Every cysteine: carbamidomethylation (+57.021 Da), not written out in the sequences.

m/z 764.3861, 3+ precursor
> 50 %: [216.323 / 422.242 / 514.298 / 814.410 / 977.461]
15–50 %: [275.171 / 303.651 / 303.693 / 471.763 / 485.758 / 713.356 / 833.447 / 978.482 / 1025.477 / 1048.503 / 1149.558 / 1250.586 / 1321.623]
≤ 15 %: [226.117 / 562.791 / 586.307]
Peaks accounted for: 275.171 (y3 +GAK), 422.242 (y4 +F), 713.356 (y7 +GAY), 814.410 (y8 +T), 977.461 (y9 +Y), 1048.503 (y10 +A), 1149.558 (y11 +T), 1250.586 (y12 +T), 1321.623 (y13 +A), 1025.477 (y20^2+), 833.447 (b8), 485.758 (b9^2+ +H), 562.791 (b11-18^2+)
Call: KLFSVNSGHATTAYTGAYFGAK [0.99]
Formula: C105H155N27O31 | Calculated mass: 2290.1382 Da | Error: -0.8 ppm | Backbone bonds with an ion: 11 of 21 | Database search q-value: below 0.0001 | Taxon: Streptococcus mutans

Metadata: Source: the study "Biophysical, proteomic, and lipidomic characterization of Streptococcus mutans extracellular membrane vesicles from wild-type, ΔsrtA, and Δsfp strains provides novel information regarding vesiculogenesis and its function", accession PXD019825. Sample species: Streptococcus mutans serotype C. The sample: material: cytoplasmic membrane; medium: Terleckyj defined medium; genotype: wild type. Enzymatic digestion was performed using trypsin. Mass spectrometer used: Q Exactive HF.